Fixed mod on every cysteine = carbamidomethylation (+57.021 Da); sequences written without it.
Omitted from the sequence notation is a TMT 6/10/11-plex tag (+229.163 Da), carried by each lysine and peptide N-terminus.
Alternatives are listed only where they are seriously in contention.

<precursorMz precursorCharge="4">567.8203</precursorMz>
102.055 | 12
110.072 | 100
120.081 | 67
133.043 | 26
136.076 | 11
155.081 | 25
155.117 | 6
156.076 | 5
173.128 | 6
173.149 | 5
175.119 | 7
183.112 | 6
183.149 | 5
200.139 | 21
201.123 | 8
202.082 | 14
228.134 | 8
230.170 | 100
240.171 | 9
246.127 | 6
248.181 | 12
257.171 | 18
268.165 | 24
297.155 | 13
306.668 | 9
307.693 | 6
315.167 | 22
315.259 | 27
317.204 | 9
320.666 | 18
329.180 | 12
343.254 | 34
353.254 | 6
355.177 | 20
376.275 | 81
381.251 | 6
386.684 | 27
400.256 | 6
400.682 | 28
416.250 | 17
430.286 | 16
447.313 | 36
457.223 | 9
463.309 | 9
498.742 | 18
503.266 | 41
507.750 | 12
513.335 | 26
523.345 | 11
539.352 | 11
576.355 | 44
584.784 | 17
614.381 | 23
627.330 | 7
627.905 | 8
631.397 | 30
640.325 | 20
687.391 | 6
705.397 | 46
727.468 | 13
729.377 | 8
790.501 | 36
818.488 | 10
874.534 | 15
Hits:
* TGDHCLTPGIIFLTHK (99%)
Modifications: only the fixed ones; Monoisotopic mass: 2267.2502 Da; Precursor mass error: +0.8 ppm; Share of listed intensity explained: 51%; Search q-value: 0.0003; Species: Canis lupus
Ions assigned: 376.275 y1 | 513.335 y2 | 257.171 y2++ | 614.381 y3 | 307.693 y3++ | 727.468 y4 | 874.534 y5 | 503.266 b3 | 640.325 b4 | 320.666 b4++ | 400.682 b5++ | 457.223 b6++ | 507.750 b7++ | 584.784 b9++ | 498.742 b7-H2O++ | 268.165 int PGI | 381.251 int PGII | 110.072 Imm-H | 120.081 Imm-F | 133.043 Imm-C(cam) | 230.170 whole tag

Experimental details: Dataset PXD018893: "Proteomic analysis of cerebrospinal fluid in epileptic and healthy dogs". The sample originates from Canis lupus familiaris. Conditions of this sample: material: cerebrospinal fluid. Proteolysis was carried out with trypsin. Instrument of acquisition: Q Exactive Plus.